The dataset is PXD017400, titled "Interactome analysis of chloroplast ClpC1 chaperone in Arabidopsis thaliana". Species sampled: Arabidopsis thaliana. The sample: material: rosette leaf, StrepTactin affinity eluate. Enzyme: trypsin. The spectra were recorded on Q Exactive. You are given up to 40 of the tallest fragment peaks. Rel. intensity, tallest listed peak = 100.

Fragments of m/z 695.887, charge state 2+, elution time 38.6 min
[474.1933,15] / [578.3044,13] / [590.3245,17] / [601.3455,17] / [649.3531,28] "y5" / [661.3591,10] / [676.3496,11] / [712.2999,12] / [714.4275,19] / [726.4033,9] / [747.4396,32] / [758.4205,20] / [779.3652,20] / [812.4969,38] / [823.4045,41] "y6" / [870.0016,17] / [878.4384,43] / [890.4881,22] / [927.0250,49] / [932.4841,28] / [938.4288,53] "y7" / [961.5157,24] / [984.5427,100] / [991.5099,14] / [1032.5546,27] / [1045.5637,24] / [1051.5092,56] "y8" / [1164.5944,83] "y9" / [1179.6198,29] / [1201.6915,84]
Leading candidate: IILLDC[+71.0371]PLEYK [probable, 90%]
Molecular formula: C65H107N13O18S | Monoisotopic mass: 1389.7578 Da | Explained intensity: 27% | Bonds covered: 5 of 10 | Neutral mass: 1389.759 Da